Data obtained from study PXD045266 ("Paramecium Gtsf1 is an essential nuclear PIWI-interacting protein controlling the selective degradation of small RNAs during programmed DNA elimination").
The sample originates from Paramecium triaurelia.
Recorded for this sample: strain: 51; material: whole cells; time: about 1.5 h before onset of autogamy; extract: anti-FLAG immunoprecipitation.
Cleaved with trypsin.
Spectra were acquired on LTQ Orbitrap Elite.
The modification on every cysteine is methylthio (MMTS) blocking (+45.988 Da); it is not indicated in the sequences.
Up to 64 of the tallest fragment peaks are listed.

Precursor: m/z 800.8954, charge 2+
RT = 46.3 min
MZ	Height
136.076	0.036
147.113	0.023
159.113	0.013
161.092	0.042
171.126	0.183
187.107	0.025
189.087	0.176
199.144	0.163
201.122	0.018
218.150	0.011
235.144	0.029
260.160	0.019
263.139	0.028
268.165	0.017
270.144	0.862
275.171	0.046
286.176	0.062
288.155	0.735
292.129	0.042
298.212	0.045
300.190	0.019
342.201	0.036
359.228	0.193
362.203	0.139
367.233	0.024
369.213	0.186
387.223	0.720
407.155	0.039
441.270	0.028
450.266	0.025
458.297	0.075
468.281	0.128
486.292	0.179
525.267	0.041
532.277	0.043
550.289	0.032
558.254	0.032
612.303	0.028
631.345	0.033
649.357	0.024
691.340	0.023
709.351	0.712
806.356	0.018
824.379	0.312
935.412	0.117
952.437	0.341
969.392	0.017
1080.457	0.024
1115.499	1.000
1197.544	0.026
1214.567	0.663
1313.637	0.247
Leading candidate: TSVVVYQDPSYSGAK
Confidence: 99%
Other possibilities: nothing close
Modified residues: none
Molecular formula: C71H109N17O25
Error: -1.1 ppm
Matched intensity: 94%
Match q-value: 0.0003
Neutral mass: 1599.776 Da
Peak labels:
147.113 y1
218.150 y2
275.171 y3
362.203 y4
525.267 y5
612.303 y6
709.351 y7
824.379 y8
952.437 y9
1115.499 y10
558.254 y10++
1214.567 y11
1313.637 y12
189.087 b2
288.155 b3
387.223 b4
486.292 b5
649.357 b6
201.122 y2-NH3
691.340 y7-H2O
935.412 y9-NH3
1197.544 y11-NH3
270.144 b3-H2O
369.213 b4-H2O
468.281 b5-H2O
631.345 b6-H2O
161.092 a2
260.160 a3
359.228 a4
458.297 a5
159.113 SV-CO internal
187.107 SV internal
199.144 VV internal
235.144 VY-CO internal
263.139 VY internal
268.165 SVV-H2O internal
286.176 SVV internal
292.129 YQ internal
298.212 VVV internal
407.155 YQD internal
136.076 immonium Y